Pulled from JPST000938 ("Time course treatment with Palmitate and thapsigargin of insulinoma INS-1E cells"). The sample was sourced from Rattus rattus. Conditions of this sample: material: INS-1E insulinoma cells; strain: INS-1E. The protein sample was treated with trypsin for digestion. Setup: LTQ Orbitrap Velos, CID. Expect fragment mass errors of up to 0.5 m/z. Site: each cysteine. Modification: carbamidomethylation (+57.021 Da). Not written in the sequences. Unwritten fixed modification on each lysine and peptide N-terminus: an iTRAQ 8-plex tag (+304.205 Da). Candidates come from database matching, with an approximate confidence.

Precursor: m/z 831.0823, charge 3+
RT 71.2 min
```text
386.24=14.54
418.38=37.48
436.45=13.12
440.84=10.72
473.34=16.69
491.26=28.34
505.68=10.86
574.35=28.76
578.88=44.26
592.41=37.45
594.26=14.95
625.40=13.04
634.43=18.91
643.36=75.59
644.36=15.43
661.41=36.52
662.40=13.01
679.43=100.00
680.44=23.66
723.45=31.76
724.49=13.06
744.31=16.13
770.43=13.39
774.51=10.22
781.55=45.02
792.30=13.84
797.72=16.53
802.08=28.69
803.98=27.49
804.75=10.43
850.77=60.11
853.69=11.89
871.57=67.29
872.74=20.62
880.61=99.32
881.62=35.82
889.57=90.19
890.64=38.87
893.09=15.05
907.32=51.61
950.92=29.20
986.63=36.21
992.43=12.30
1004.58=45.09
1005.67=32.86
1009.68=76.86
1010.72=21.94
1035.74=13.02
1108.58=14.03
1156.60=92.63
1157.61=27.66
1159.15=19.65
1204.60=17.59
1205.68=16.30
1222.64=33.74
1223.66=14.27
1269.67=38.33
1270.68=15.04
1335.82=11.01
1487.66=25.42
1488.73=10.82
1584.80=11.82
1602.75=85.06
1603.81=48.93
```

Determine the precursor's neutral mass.
In daltons, 2490.225, from (m/z − 1.00728) × 3.

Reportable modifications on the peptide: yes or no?
The answer is yes: oxidation on M7 and dioxidation on W9.

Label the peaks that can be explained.
491.26 y4 | 592.41 y5 +T | 679.43 y6 +S | 889.57 y8 +PL | 1004.58 y9 +D | 1222.64 y10 +W[+31.9898] | 1335.82 y11 +I | 418.38 b1 +L | 634.43 b3 +TD | 781.55 b4 +F | 880.61 b5 +V | 440.84 b5²⁺ | 1009.68 b6 +E | 1156.60 b7 +M[+15.9949] | 1269.67 b8 +I | 744.31 b9²⁺ +W[+31.9898] | 1602.75 b10 +D | 802.08 b10²⁺ | 850.77 b11²⁺ +P | 907.32 b12²⁺ +L | 950.92 b13²⁺ +S | 1108.58 b16²⁺ +TSQ | 1159.15 b17²⁺ +T | 386.24 y3-H2O | 473.34 y4-H2O | 574.35 y5-H2O | 661.41 y6-H2O | 774.51 y7-H2O | 871.57 y8-H2O | 1204.60 y10-H2O | 1584.80 b10-H2O | 1035.74 b15-H2O²⁺ | 680.44 y6 isotope | 872.74 y8-H2O isotope | 881.62 b5 isotope | 890.64 y8 isotope | 1005.67 y9 isotope | 1010.72 b6 isotope | 1157.61 b7 isotope | 1205.68 y10-H2O isotope | 1223.66 y10 isotope | 1270.68 b8 isotope | 1603.81 b10 isotope

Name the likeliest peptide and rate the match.
LTDFVEM[+15.9949]IW[+31.9898]DPLSTSQTR
Probability: 90%

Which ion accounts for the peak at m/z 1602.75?
The peak at m/z 1602.75 comes from b10, that is, the first 10 residues (LTDFVEMIWD), charge 1+.

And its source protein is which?
GC-rich sequence DNA-binding factor 2 (Gcfc2, A0A8I6AVA2, Rattus norvegicus), residues 554 to 571.

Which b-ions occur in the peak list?
b1, b3, b4, b5, b6, b7, b8, b9, b10, b11, b12, b13, b16 and b17.

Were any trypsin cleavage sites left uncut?
Missed cleavages: none.